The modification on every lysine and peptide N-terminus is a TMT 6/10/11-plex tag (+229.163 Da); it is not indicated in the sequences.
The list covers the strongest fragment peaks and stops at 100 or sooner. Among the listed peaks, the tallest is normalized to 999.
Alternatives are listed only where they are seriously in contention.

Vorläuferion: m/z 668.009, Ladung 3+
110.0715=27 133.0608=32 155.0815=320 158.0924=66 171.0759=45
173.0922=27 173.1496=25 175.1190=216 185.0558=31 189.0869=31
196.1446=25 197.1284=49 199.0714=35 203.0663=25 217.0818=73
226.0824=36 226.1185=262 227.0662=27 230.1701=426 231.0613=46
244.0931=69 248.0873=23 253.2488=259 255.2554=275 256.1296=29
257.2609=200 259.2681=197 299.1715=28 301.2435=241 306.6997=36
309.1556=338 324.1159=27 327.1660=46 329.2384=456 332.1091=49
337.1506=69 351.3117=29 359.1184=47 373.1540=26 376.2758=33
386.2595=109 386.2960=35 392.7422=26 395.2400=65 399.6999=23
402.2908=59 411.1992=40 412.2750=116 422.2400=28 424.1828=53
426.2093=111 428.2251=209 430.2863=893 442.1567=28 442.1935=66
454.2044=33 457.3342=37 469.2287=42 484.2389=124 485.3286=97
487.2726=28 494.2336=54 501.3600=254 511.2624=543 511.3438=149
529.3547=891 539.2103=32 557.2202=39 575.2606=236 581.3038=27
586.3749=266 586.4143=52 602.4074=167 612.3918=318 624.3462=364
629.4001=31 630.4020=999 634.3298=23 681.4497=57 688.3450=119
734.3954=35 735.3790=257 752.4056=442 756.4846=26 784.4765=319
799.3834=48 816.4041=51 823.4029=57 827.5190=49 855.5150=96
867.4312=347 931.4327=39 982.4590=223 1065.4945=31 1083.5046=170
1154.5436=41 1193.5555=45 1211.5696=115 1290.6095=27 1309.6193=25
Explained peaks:
y1 +R 175.1190
y4 +D(-18.01)GV 428.2251
y5 +M(+15.99) 575.2606
y6 +I 688.3450
y7 +Q 816.4041
y8 +D 931.4327
b1 +V 329.2384
b2 +T 430.2863
b3 +V 529.3547
b4 +T 630.4020
b6 +PG 784.4765
b7 +A 855.5150
y1-NH3 158.0924
y4-NH3 411.1992
y5-CH4SO 511.2624
y6-CH4SO 624.3462
y7-CH4SO 752.4056
y7-NH3 799.3834
y7-H2O 2+ 399.6999
y8-CH4SO 867.4312
y9-CH4SO 982.4590
y10-CH4SO 1083.5046
y11-CH4SO 1154.5436
y12-CH4SO 1211.5696
b2-H2O 412.2750
b3-H2O 511.3438
b4-H2O 612.3918
a1 301.2435
a2 402.2908
a3 501.3600
a4 602.4074
a6 756.4846
a7 827.5190
int(PG) 155.0815
int(AT) 173.0922
int(TD-CO) 189.0869
int(TD-H2O) 199.0714
int(DD-CO) 203.0663
int(TD) 217.0818
int(PGA) 226.1185
int(DD) 231.0613
int(DQ) 244.0931
int(TPG) 256.1296
int(TPGA) 327.1660
int(TDD) 332.1091
int(DDQ) 359.1184
int(PGATD) 442.1935
int(PGATDD) 557.2202
intact tag 230.1701
First choice: VTVTPGATDDQIM(+15.99)D(-18.01)GVR
ID confidence: fairly high
Mods: oxidation on M13 and dehydration on D14 | Molecular formula: C81[13C]4H141N22[15N]O30S | Calculated mass: 2001.0040 Da | Explained intensity: 73% | Bonds covered: 12 of 16 | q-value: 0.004

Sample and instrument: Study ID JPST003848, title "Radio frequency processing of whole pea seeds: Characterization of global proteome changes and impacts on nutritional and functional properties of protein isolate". Organism(s): Lathyrus oleraceus subsp. oleraceus. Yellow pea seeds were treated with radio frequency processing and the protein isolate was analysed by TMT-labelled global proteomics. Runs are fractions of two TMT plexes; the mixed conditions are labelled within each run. Conditions of this sample: material: seed protein isolate. The proteins were cleaved with trypsin. Acquired on Q Exactive.